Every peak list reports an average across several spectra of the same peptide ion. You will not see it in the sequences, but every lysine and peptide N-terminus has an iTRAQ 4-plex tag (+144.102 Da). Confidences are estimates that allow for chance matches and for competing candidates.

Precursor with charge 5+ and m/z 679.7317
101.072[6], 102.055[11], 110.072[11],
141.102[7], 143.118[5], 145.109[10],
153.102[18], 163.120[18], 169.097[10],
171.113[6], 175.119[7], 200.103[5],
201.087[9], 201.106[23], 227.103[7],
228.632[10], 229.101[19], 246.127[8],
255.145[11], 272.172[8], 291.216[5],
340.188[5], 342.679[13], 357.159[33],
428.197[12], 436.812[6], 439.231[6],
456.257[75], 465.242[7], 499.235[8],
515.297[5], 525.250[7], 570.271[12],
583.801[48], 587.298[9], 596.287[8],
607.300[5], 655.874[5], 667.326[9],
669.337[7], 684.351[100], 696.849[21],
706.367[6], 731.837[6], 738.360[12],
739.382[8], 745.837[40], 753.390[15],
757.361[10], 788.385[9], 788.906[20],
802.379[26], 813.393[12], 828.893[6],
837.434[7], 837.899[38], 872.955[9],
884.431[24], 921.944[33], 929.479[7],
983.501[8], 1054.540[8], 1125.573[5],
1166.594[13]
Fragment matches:
y6 684.351
y4 456.257
b10-H3PO4²⁺ 583.801
b12²⁺ 745.837
b14²⁺ 837.899
internal PMQ 357.159
b16²⁺ 921.944
b13²⁺ 802.379
y8 884.431
internal PM-CO 201.106
b12-H3PO4²⁺ 696.849
b14-H3PO4²⁺ 788.906
internal PM 229.101
b13-H3PO4²⁺ 753.390
b10-H3PO4 1166.594
y6²⁺ 342.679
y7 813.393
y5-NH3 570.271
internal APMQ 428.197
y2-NH3 255.145
immonium E 102.055
internal AP 169.097
whole tag 145.109
y4²⁺ 228.632
y6-NH3 667.326
y5 587.298
internal AE 201.087
b16-H3PO4²⁺ 872.955
internal PAPMQA 596.287
y2 272.172
internal PMQAA 499.235
y10 1054.540
y9 983.501
internal PE 227.103
b7²⁺ 465.242
internal AP-CO 141.102
b15-H3PO4²⁺ 837.434
internal PAPMQ 525.250
b7 929.479
y1 175.119
y4-NH3 439.231
internal AV 171.113
b14-H2O²⁺ 828.893
immonium Q 101.072
y11 1125.573
internal AV-CO 143.118
b4 515.297
internal PEL 340.188
internal QA 200.103
Candidate sequences:
1. LGAEEERPGT(ph)PELAPAPMQAAAVAEPMPSPR, 0.99
Share of listed intensity explained: 86%; Taxon: Mus musculus

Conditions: The sample derives from Mus musculus. Fragmentation mode: HCD.